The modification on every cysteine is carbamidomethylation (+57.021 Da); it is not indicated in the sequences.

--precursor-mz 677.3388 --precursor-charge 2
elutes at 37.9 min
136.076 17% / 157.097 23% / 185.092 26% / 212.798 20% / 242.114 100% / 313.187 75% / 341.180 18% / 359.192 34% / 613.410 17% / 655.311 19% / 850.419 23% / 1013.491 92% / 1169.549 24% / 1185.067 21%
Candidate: SPGVYFDKTPDK - 90%
Modified residues: none; Molecular formula: C62H92N14O20; Precursor error: +1.3 ppm; Explained intensity: 80%; Backbone bonds with an ion: 5 of 11; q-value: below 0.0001; Observed mass: 1352.663 Da
Peak identities: immonium Y at 136.076; a2 at 157.097; b2 at 185.092; b3 at 242.114; a4 at 313.187; b4 at 341.180; y3 at 359.192; y7 at 850.419; y8 at 1013.491

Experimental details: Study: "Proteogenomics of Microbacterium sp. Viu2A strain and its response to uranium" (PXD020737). The sample was obtained from Microbacterium sp. The sample: strain: Viu2A. enzyme=trypsin. Acquisition was done on Q Exactive HF.